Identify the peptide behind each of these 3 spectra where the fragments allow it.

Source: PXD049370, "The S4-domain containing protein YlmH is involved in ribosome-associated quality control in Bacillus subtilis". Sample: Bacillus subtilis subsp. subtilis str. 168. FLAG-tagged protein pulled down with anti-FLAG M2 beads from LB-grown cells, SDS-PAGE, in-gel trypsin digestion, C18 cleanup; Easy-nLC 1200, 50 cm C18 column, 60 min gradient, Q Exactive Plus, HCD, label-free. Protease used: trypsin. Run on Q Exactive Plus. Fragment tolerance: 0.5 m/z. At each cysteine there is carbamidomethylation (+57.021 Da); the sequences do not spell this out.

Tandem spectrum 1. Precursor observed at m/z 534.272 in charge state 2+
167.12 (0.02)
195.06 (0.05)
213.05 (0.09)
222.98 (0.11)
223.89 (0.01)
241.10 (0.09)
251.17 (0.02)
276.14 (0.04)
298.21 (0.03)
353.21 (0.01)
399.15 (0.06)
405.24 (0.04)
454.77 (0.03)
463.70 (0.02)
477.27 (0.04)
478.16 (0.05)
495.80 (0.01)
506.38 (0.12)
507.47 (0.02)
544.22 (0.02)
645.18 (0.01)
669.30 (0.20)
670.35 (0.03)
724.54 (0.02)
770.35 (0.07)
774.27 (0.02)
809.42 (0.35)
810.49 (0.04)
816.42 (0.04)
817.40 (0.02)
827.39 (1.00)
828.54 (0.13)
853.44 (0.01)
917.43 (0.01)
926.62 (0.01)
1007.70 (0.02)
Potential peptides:
1. [Acetyl]-VVGTYTETR - 0.80
2. something unlisted - 0.20
Fragment ions:
167.12 (0.02) unknown
195.06 (0.05) unknown
213.05 (0.09) a2
222.98 (0.11) b2-H2O
223.89 (0.01) unknown
241.10 (0.09) b2
251.17 (0.02) unknown
276.14 (0.04) y2
298.21 (0.03) b3
353.21 (0.01) unknown
399.15 (0.06) b4
405.24 (0.04) y3
454.77 (0.03) y8-H2O 2+
463.70 (0.02) unknown
477.27 (0.04) unknown
478.16 (0.05) unknown
495.80 (0.01) unknown
506.38 (0.12) y4
507.47 (0.02) y4 13C
544.22 (0.02) b5-H2O
645.18 (0.01) unknown
669.30 (0.20) y5
670.35 (0.03) y5 13C
724.54 (0.02) unknown
770.35 (0.07) y6
774.27 (0.02) b7-H2O
809.42 (0.35) unknown
810.49 (0.04) unknown
816.42 (0.04) unknown
817.40 (0.02) unknown
827.39 (1.00) y7
828.54 (0.13) y7 13C
853.44 (0.01) unknown
917.43 (0.01) unknown
926.62 (0.01) unknown
1007.70 (0.02) unknown

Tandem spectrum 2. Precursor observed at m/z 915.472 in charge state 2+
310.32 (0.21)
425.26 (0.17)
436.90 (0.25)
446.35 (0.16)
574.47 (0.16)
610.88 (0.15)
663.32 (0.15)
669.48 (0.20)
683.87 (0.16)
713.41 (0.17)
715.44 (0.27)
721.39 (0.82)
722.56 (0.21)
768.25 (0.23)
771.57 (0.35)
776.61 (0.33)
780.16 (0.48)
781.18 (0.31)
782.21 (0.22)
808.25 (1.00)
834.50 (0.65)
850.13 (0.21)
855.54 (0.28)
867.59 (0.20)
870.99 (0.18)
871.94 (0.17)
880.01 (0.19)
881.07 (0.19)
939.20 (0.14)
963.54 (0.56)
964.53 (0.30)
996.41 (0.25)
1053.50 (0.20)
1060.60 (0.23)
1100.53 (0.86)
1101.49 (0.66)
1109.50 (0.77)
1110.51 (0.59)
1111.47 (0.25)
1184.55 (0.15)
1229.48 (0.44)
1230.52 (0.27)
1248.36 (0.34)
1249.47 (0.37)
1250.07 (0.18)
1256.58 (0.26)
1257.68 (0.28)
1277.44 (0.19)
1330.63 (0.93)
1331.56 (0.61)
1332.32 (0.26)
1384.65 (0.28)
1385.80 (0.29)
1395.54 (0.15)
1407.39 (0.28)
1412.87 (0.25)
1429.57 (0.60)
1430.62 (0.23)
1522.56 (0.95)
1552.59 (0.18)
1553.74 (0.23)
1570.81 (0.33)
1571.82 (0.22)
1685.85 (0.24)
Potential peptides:
1. SQGQVTEHEIFQSVIK - 0.99
Source protein: Ribonuclease R (rnr, O32231)
Fragment ions:
310.32 (0.21) unknown
425.26 (0.17) unknown
436.90 (0.25) unknown
446.35 (0.16) y4
574.47 (0.16) y5
610.88 (0.15) unknown
663.32 (0.15) unknown
669.48 (0.20) unknown
683.87 (0.16) unknown
713.41 (0.17) b7-NH3
715.44 (0.27) y12 2+
721.39 (0.82) y6
722.56 (0.21) y6 13C
768.25 (0.23) unknown
771.57 (0.35) unknown
776.61 (0.33) unknown
780.16 (0.48) unknown
781.18 (0.31) unknown
782.21 (0.22) unknown
808.25 (1.00) y14 2+
834.50 (0.65) y7
850.13 (0.21) unknown
855.54 (0.28) unknown
867.59 (0.20) unknown
870.99 (0.18) unknown
871.94 (0.17) unknown
880.01 (0.19) unknown
881.07 (0.19) unknown
939.20 (0.14) unknown
963.54 (0.56) y8
964.53 (0.30) y8 13C
996.41 (0.25) b9
1053.50 (0.20) unknown
1060.60 (0.23) unknown
1100.53 (0.86) y9
1101.49 (0.66) y9 13C
1109.50 (0.77) b10
1110.51 (0.59) b10 13C
1111.47 (0.25) unknown
1184.55 (0.15) unknown
1229.48 (0.44) y10
1230.52 (0.27) y10 13C
1248.36 (0.34) unknown
1249.47 (0.37) unknown
1250.07 (0.18) unknown
1256.58 (0.26) b11
1257.68 (0.28) unknown
1277.44 (0.19) unknown
1330.63 (0.93) y11
1331.56 (0.61) y11 13C
1332.32 (0.26) unknown
1384.65 (0.28) b12
1385.80 (0.29) b12 13C
1395.54 (0.15) unknown
1407.39 (0.28) unknown
1412.87 (0.25) unknown
1429.57 (0.60) y12
1430.62 (0.23) y12 13C
1522.56 (0.95) unknown
1552.59 (0.18) unknown
1553.74 (0.23) b14-NH3
1570.81 (0.33) b14
1571.82 (0.22) b14 13C
1685.85 (0.24) unknown

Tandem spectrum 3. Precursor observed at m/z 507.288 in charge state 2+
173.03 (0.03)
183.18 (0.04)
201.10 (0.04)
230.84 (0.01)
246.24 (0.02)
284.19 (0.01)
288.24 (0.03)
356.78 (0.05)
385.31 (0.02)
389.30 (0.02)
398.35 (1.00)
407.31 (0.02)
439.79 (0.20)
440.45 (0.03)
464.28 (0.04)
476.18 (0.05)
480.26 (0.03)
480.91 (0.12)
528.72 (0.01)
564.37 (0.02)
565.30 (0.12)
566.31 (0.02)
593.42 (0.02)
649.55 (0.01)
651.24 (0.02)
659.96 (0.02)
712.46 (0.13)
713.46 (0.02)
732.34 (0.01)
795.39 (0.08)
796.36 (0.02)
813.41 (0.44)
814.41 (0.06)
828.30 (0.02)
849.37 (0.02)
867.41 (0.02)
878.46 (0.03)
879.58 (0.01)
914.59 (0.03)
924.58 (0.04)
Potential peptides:
1. VTTFGYVVK - 0.99
Source protein: Ribonuclease R (rnr, O32231)
Fragment ions:
173.03 (0.03) a2
183.18 (0.04) b2-H2O
201.10 (0.04) b2
230.84 (0.01) unknown
246.24 (0.02) unknown
284.19 (0.01) b3-H2O
288.24 (0.03) unknown
356.78 (0.05) y6 2+
385.31 (0.02) unknown
389.30 (0.02) unknown
398.35 (1.00) y7-H2O 2+
407.31 (0.02) y7 2+
439.79 (0.20) unknown
440.45 (0.03) unknown
464.28 (0.04) unknown
476.18 (0.05) unknown
480.26 (0.03) unknown
480.91 (0.12) unknown
528.72 (0.01) unknown
564.37 (0.02) unknown
565.30 (0.12) y5
566.31 (0.02) y5 13C
593.42 (0.02) unknown
649.55 (0.01) unknown
651.24 (0.02) unknown
659.96 (0.02) unknown
712.46 (0.13) y6
713.46 (0.02) y6 13C
732.34 (0.01) unknown
795.39 (0.08) y7-H2O
796.36 (0.02) unknown
813.41 (0.44) y7
814.41 (0.06) y7 13C
828.30 (0.02) unknown
849.37 (0.02) unknown
867.41 (0.02) b8
878.46 (0.03) unknown
879.58 (0.01) unknown
914.59 (0.03) y8
924.58 (0.04) unknown